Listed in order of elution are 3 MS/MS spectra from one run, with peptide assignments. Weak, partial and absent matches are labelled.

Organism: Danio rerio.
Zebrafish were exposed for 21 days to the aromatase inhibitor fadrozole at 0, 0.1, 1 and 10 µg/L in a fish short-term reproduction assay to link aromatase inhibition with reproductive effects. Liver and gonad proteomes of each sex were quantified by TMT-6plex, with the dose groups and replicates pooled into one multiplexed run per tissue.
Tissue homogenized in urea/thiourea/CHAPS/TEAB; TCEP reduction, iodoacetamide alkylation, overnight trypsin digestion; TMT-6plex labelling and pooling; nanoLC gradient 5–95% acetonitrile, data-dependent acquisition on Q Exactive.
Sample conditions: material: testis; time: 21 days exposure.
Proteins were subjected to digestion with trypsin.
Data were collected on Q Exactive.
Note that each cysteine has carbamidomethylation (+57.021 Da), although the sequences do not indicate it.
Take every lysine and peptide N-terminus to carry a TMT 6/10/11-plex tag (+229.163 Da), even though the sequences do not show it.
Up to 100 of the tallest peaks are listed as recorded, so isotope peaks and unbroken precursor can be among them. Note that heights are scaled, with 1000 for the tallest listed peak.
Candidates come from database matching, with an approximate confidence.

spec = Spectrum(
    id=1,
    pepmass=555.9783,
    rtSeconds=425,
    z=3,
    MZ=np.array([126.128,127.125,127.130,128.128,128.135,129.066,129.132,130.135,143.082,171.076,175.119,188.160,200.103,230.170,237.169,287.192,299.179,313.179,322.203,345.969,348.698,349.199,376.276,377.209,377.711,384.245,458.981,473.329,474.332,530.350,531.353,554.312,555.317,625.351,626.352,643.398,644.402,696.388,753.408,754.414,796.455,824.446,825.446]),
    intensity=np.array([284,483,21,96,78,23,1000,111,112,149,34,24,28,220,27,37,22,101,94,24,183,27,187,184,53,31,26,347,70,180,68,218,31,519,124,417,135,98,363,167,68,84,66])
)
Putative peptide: GPP[Oxidation]GAAGAAGAP[Oxidation]GPK (leaning)
Assigned peaks: tag reporter 126.128, tag reporter 127.125, tag reporter 127.130, tag reporter 128.128, tag reporter 128.135, int. GA 129.066, tag reporter 129.132, tag reporter 130.135, int. AA 143.082, int. P[Oxidation]G 171.076, int. GAA 200.103, intact tag 230.170, y2++ 237.169, b1 287.192, y4++ 322.203, y1 376.276, b2 384.245, y2 473.329, y2 isotope 474.332, y3 530.350, y3 isotope 531.353, b4 554.312, b4 isotope 555.317, b5 625.351, b5 isotope 626.352, y4 643.398, y4 isotope 644.402, b6 696.388, b7 753.408, b7 isotope 754.414, a8 796.455, b8 824.446, b8 isotope 825.446

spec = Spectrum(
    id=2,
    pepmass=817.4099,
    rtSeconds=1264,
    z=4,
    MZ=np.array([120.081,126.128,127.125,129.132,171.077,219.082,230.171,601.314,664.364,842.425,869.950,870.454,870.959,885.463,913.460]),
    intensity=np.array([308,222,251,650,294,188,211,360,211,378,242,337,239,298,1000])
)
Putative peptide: GEQGPSGAP[Oxidation]GFQGLP[Oxidation]GP[Oxidation]AGPVGEAGKP[Oxidation]GDR (doubtful)
Assigned peaks: immonium F 120.081, tag reporter 126.128, tag reporter 127.125, tag reporter 129.132, int. P[Oxidation]G 171.077, intact tag 230.171, b4 601.314, y11++ 664.364, b7 842.425, y16++ 869.950, y16++ isotope 870.454, y16++ 2nd isotope 870.959, a8 885.463, b8 913.460

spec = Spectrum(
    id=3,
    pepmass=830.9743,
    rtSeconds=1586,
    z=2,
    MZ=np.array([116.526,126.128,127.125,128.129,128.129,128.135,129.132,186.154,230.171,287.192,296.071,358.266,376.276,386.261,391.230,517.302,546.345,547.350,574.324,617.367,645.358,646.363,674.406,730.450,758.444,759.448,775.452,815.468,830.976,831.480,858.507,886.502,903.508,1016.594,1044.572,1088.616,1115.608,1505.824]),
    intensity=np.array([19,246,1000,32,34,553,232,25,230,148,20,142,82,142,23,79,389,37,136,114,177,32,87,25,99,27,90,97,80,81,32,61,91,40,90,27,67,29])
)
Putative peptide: GVMGAIGATGAP[Oxidation]GK (leaning)
Assigned peaks: tag reporter 126.128, tag reporter 127.125, tag reporter 128.129, tag reporter 128.129, tag reporter 128.135, tag reporter 129.132, intact tag 230.171, b1 287.192, a2 358.266, y1 376.276, b2 386.261, b3 517.302, y3 546.345, y3 isotope 547.350, b4 574.324, a5 617.367, b5 645.358, b5 isotope 646.363, y5 674.406, a6 730.450, b6 758.444, b6 isotope 759.448, y6 775.452, b7 815.468, prec++ 830.976, prec++ isotope 831.480, a8 858.507, b8 886.502, y8 903.508, y9 1016.594, b10 1044.572, b11 1115.608